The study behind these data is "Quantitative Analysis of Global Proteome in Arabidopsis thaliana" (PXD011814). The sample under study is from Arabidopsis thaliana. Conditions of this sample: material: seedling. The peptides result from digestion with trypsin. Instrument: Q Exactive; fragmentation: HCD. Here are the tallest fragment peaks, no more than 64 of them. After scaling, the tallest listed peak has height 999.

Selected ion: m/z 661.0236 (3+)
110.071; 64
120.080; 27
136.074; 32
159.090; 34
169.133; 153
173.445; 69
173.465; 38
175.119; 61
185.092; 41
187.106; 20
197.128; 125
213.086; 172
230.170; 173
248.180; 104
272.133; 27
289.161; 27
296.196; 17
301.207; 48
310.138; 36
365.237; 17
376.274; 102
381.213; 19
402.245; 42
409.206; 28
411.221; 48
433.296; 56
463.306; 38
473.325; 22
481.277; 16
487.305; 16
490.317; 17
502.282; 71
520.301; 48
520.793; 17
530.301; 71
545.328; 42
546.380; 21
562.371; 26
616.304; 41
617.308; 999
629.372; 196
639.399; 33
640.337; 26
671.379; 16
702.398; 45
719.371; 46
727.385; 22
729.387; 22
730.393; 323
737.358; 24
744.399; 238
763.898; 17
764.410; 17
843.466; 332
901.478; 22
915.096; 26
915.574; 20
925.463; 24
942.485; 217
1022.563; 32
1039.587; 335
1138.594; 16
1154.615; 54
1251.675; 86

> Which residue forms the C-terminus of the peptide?
It is arginine (R).

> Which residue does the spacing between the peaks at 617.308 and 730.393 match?
The separation is 113.085, consistent with leucine or isoleucine (L/I) at residue mass 113.084.

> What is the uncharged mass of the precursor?
(m/z − 1.00728) × 3 = 1980.049 Da.

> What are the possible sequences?
[+229.1629]-ASNDIPDPVVDVQINR
How sure: confident, 99%

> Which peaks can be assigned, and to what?
169.133 [int PV-CO]; 175.119 [y1]; 185.092 [int PD-CO]; 197.128 [int PV]; 213.086 [int PD]; 230.170 [cleaved tag]; 272.133 [y2-NH3]; 289.161 [y2]; 296.196 [int PVV]; 301.207 [b1]; 310.138 [int PDP]; 402.245 [y3]; 409.206 [int PDPV]; 411.221 [int DPVV]; 502.282 [b3]; 520.301 [y9²⁺]; 530.301 [y4]; 617.308 [b4]; 629.372 [y5]; 702.398 [a5]; 730.393 [b5]; 744.399 [y6]; 843.466 [y7]; 1022.563 [y9-NH3]; 1039.587 [y9]; 1138.594 [b9]; 1154.615 [y10]; 1251.675 [y11]

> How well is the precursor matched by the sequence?
The computed m/z is 661.0232; the error is therefore +0.5 ppm.

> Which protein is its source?
Acyl-CoA-binding domain-containing protein 4 (ACBP4, Q9MA55), residues 108 to 123.

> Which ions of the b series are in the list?
b1, b3, b4, b5 and b9.